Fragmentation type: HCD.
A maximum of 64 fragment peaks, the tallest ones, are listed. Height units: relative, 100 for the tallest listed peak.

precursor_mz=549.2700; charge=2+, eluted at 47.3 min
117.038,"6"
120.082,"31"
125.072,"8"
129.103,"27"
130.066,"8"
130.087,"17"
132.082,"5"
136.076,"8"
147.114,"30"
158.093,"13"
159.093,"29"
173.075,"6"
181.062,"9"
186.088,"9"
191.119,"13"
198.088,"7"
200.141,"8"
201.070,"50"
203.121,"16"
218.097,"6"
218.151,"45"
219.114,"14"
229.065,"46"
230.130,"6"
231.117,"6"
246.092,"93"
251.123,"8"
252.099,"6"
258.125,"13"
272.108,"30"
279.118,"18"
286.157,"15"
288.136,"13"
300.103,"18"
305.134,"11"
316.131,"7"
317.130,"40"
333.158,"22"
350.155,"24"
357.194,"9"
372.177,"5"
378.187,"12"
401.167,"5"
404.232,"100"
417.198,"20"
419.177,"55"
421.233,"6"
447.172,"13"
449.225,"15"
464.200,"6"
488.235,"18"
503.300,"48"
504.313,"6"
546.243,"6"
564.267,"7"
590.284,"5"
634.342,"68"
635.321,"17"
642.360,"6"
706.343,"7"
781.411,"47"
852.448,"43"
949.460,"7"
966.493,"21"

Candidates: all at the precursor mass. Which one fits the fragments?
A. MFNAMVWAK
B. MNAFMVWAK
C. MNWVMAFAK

Result: B, MNAFMVWAK.

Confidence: 99%
What each peak is:
ion	m/z
y3	404.232
b2	246.092
y5	634.342
y4	503.300
y6	781.411
b2-NH3	229.065
y2	218.151
y7	852.448
b3	317.130
F immonium	120.082
y1	147.114
W immonium	159.093
y1-H2O	129.103
AFM internal	350.155
NAF internal	333.158
y8	966.493
MVW internal	417.198
FM internal	279.118
MVWA internal	488.235
b3-NH3	300.103
y1-NH3	130.087
MV-CO internal	203.121
AFMV internal	449.225
VW internal	286.157
AF internal	219.114
AF-CO internal	191.119
NA-CO internal	158.093
b4-NH3	447.172
WA internal	258.125
FMV internal	378.187
NA internal	186.088
VWA internal	357.194
y2-H2O	200.141
FM-CO internal	251.123
y8-NH3	949.460
FMVW internal	564.267
WA-CO internal	230.130
b4	464.200
MV internal	231.117
a2	218.097